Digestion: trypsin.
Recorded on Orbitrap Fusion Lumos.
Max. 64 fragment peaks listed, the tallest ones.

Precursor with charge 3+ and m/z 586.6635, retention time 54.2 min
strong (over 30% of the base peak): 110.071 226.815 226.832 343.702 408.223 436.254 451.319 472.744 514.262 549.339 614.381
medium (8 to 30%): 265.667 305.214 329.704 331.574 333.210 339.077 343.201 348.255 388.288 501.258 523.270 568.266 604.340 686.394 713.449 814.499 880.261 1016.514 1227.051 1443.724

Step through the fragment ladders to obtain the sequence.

Precursor m/z = 586.6635, charge = 3+, neutral mass = 1756.969 Da.

y ladder from the C-terminus, baseline water + proton = 19.018:
y1 451.319: +432.301 = K(+304.21)
y2 614.381: +163.062 = Y
y3 713.449: +99.068 = V
y4 814.499: +101.050 = T
What remains between the final y ion and the whole peptide (MH+)? 943.48 = an unread stretch

b series, read from the N-terminus, beginning at a proton (1.007):
b1 436.254: +435.247 = M with the terminal +304.21
b2 549.339: +113.085 = L/I
b3 686.394: +137.055 = H

Across the two ladders, b 686.394 to the complement of y 814.499: 258.09 = tentatively E + E

So far the sequence reads [TMTpro]-MLH<gap 258.09>TVYK[TMTpro], with masses in place of the unread parts. Leu and Ile weigh the same, so both are written L.

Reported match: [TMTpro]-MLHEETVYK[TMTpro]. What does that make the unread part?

EE weighs 258.085, for the gap of 258.09.
The whole peptide comes to 1756.968 Da, against 1756.969 measured.

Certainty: firm, 99%
Labelled peaks: 110.071 Imm-H, 305.214 cleaved tag, 343.702 b3++, 408.223 b4++, 436.254 b1, 451.319 y1, 472.744 b5++, 514.262 b6-H2O++, 523.270 b6++, 549.339 b2, 614.381 y2, 686.394 b3, 713.449 y3, 814.499 y4